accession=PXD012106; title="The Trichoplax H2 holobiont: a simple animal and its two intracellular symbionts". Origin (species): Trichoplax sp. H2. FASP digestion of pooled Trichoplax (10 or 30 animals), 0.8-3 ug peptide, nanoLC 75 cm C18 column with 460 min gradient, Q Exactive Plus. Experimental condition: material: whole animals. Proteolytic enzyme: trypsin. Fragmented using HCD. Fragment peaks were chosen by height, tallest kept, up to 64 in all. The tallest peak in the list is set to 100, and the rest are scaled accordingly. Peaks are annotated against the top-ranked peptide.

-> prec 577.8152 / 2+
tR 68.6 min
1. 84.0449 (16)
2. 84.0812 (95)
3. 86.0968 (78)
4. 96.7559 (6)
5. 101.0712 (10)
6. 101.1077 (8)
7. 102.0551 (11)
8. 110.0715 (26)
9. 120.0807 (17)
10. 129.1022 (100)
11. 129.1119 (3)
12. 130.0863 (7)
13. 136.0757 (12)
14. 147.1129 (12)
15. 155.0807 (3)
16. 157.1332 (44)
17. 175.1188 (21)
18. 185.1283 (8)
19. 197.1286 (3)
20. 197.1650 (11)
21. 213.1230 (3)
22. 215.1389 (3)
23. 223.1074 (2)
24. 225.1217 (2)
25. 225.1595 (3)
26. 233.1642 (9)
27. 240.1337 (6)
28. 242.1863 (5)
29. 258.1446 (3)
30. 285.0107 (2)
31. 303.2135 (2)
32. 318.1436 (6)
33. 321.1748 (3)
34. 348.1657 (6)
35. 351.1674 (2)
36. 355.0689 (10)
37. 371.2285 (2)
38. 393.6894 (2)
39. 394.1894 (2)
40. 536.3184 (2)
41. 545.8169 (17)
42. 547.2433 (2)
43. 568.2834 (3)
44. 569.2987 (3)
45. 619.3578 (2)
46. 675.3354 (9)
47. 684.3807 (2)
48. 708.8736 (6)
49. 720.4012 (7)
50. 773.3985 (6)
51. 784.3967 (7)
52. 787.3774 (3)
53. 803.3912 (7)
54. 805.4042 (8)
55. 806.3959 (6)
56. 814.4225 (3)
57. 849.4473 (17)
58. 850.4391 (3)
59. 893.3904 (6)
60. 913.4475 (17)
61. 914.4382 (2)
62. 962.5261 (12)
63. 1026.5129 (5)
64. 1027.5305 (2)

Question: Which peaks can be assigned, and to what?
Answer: {"imm(E-18)": 84.0449, "imm(K-17)": 84.0812, "imm(L/I)": 86.0968, "a(1)": 101.1077, "imm(E)": 102.0551, "imm(R)": 129.1119, "imm(Y)": 136.0757, "y(1)": 175.1188, "b(2)-17": 225.1595, "b(2)": 242.1863, "b(3)": 371.2285, "y(4)": 536.3184, "precursor-64(2+)": 545.8169, "precursor-17(2+)": 569.2987, "y(5)-64": 619.3578, "y(6)-64": 720.4012, "y(6)": 784.3967, "y(7)-64": 849.4473, "y(7)": 913.4475, "y(8)-64": 962.5261}

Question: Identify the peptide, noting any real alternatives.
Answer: KLETM(ox)YVVR (high)

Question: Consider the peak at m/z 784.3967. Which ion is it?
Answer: m/z 784.3967 is y(6): the last 6 residues (TMYVVR), charge 1+.

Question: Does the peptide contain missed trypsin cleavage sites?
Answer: The enzyme failed to cut after K1, giving a count of 1.

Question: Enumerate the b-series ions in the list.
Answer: b2 and b3.

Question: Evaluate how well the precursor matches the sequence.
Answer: m/z calculated: 577.8155. Resulting error: -0.6 ppm.